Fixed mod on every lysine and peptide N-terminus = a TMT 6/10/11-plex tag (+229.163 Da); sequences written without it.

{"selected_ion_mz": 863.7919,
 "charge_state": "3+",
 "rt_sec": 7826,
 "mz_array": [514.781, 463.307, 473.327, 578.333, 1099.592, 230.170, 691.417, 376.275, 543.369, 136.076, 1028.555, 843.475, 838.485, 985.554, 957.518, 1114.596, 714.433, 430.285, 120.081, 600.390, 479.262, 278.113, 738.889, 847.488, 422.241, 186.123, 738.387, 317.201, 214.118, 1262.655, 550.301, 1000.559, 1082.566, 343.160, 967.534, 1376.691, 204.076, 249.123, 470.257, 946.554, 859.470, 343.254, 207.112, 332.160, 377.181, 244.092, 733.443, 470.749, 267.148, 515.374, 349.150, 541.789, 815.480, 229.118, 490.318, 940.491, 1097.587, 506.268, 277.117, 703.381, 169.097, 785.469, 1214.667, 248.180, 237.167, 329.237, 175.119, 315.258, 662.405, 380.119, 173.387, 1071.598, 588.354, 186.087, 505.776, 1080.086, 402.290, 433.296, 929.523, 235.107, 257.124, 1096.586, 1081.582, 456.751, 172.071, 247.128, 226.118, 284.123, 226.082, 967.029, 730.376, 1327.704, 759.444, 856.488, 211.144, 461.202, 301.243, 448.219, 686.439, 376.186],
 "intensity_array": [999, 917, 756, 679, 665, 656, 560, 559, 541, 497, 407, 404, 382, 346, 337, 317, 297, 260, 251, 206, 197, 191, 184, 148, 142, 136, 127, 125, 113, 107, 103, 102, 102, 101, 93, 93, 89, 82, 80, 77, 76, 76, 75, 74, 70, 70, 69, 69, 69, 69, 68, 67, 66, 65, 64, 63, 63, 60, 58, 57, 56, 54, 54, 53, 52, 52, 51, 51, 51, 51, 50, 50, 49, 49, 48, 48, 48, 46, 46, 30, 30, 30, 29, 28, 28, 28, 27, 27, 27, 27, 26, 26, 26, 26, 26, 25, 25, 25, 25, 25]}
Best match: SLIGNENAAYNVEFFLDSK - 99%
Theoretical neutral mass: 2588.3528 Da; Cleavages seen: 18 of 18; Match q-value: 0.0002; Species: Drosophila melanogaster; Observed mass: 2588.354 Da; Order not fixed by the main ion series: none
Annotation:
120.081  imm F
136.076  imm Y
172.071  internal GN
186.087  internal NA
186.123  internal NV-CO
207.112  internal AY-CO
214.118  internal NV
226.082  internal NE-H2O
229.118  internal VE
230.170  cleaved tag
235.107  internal AY
244.092  internal NE
249.123  internal EF-CO
257.124  internal NAA
277.117  internal EF
278.113  internal YN
317.201  b1
343.160  internal NVE
349.150  internal AYN
376.186  internal VEF
376.275  y1
377.181  internal YNV
402.290  a2
430.285  b2
448.219  internal AYNV
463.307  y2
515.374  a3
543.369  b3
578.333  y3
600.390  b4
686.439  a5
691.417  y4
714.433  b5
815.480  a6
838.485  y5
843.475  b6
929.523  a7
940.491  b7-NH3
957.518  b7
967.534  y6-H2O
985.554  y6
1000.559  a8
1028.555  b8
1071.598  a9
1081.582  b9-H2O
1082.566  b9-NH3
1096.586  y7-H2O
1099.592  b9
1114.596  y7
1262.655  b10
1327.704  y9
1376.691  b11

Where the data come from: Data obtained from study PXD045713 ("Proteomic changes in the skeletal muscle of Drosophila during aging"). Taxonomy: Drosophila melanogaster. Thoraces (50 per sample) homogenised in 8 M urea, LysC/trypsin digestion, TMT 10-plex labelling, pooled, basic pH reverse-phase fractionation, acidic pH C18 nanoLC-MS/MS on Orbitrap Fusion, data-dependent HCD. Sample conditions: run type: fraction series; strain: w1118; material: thorax (skeletal muscle), male; mixed conditions: age 1 week and 8 weeks; fraction: 2. Proteolytic enzyme: trypsin. MS instrument: Orbitrap Fusion | fragmentation: HCD.